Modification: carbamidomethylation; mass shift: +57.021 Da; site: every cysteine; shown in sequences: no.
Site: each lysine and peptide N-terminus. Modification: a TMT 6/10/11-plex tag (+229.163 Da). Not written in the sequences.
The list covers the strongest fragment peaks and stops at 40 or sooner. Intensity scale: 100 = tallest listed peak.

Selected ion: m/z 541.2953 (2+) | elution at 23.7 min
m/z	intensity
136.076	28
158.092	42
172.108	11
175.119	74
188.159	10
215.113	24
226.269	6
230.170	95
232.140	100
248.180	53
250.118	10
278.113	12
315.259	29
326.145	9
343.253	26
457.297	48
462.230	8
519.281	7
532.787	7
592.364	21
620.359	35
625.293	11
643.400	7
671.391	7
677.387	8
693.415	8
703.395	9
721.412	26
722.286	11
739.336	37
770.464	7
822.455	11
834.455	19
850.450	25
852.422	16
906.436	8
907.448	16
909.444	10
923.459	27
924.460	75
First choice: INYTEGR - very strong, 99%
Modified residues: only the fixed ones; Share of listed intensity explained: 69%; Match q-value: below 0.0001; Protein match: Glucose-6-phosphate isomerase (GPI, P06744); Observed mass: 1080.576 Da; Order not shown by the fragments: none
Fragment matches: imm. Y = 136.08, y_1-NH3 = 158.09, y_1 = 175.12, y_2-NH3 = 215.11, whole tag = 230.17, y_2 = 232.14, internal NY-CO = 250.12, internal NY = 278.11, a_1 = 315.26, b_1 = 343.25, b_2 = 457.30, y_4 = 462.23, precursor-NH3++ = 532.79, a_3 = 592.36, b_3 = 620.36, y_5 = 625.29, a_4 = 693.42, b_4-H2O = 703.40, b_4 = 721.41, y_6 = 739.34, a_5 = 822.46, b_5 = 850.45

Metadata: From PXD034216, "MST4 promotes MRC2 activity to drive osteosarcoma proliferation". Source species: Homo sapiens. Enzyme: trypsin. Mass spectrometer Orbitrap Fusion, fragmentation HCD.